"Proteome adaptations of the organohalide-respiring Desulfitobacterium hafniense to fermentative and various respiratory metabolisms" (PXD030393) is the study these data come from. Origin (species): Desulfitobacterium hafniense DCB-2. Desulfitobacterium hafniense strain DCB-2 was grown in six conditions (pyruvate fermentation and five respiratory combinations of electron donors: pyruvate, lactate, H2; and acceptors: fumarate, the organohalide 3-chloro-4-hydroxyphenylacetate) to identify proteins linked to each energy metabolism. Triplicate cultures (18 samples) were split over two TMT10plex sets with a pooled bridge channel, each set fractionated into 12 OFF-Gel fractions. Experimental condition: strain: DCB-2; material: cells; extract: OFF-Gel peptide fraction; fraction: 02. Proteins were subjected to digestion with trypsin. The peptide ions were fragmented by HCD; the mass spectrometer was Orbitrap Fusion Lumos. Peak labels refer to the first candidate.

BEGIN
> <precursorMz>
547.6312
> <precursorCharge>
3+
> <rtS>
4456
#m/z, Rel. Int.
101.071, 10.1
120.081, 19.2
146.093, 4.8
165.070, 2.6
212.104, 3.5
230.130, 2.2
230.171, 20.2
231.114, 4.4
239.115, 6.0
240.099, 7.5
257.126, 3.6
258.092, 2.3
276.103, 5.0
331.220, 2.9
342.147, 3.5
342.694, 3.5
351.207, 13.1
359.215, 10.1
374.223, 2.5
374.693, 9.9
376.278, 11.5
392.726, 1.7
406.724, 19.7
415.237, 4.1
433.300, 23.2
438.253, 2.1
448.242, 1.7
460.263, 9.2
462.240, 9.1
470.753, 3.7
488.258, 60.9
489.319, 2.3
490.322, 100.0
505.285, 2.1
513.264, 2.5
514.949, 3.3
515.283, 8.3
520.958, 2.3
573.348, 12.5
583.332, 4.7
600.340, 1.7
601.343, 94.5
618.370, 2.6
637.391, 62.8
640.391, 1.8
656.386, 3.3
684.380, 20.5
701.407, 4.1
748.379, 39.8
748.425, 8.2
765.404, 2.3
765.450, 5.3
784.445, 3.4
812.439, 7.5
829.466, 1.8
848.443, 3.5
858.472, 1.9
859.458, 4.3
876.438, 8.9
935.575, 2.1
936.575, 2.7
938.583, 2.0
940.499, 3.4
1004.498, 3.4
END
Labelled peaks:
y(1): 376.278
y(2): 433.300
y(3): 490.322
y(4): 637.391
y(5): 765.450
b(1): 359.215
b(2): 488.258
b(3): 601.343
b(4): 748.379
b(5): 876.438
b(6): 1004.498
y(5)-NH3: 748.425
b(3)-H2O: 583.332
b(4)-CH4SO: 684.380
b(5)-CH4SO: 812.439
b(6)-CH4SO: 940.499
a(1): 331.220
a(2): 460.263
a(3): 573.348
a(5): 848.443
int QQ: 257.126
int M[Oxidation]Q: 276.103
imm Q: 101.071
imm F: 120.081
tag ion: 230.171
Candidate peptides:
* [TMT6plex]-EELM[Oxidation]QQFGGK[TMT6plex] | 99%
Elemental formula: C66[13C]8H119N15[15N]2O22S | Calculated mass: 1639.8645 Da | Share of listed intensity explained: 77% | Backbone bonds with an ion: 9 of 9 | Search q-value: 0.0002 | Protein match: Hemerythrin-like metal-binding protein (Dhaf_2262, B8FST2)